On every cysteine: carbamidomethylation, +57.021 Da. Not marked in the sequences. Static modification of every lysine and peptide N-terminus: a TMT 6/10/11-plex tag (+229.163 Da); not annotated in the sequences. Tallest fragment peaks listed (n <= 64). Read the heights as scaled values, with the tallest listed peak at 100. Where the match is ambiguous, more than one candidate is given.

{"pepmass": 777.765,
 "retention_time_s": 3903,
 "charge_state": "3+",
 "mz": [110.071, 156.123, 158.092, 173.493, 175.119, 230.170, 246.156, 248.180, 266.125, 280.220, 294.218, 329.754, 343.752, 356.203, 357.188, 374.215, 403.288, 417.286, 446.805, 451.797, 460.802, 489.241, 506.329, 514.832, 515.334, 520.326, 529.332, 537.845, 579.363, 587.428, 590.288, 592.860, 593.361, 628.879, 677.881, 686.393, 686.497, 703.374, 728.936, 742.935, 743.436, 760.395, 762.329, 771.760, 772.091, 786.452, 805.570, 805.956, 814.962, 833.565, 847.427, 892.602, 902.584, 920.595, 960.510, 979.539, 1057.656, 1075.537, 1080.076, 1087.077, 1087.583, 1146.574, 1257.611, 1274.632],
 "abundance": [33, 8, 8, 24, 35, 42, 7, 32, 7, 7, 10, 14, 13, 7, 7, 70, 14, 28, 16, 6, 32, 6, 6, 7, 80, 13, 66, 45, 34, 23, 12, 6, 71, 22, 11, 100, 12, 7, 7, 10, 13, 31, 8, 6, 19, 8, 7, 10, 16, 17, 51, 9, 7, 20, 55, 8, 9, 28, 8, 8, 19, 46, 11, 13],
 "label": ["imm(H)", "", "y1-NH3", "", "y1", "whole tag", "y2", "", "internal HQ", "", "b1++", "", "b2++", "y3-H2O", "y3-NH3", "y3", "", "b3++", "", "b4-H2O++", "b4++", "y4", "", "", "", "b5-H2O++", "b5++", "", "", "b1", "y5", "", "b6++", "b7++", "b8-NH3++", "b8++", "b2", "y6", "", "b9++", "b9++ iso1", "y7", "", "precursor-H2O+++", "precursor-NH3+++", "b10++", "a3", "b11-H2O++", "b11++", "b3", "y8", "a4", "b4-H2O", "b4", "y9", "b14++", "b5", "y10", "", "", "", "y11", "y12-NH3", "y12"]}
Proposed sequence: KVFSHQADLSGITDQAR (0.99)
Formula: C96[13C]8H169N27[15N]2O31
Bonds covered: 16 of 16
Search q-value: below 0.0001
Measured neutral mass: 2330.273 Da
Stretches of unproven order: none

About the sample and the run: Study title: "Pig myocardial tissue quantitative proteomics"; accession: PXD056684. Sample source (organism): Sus scrofa domesticus. Experimental condition: strain: Large White; material: myocardial tissue. Cleaved with trypsin. Acquired on Orbitrap Fusion with HCD.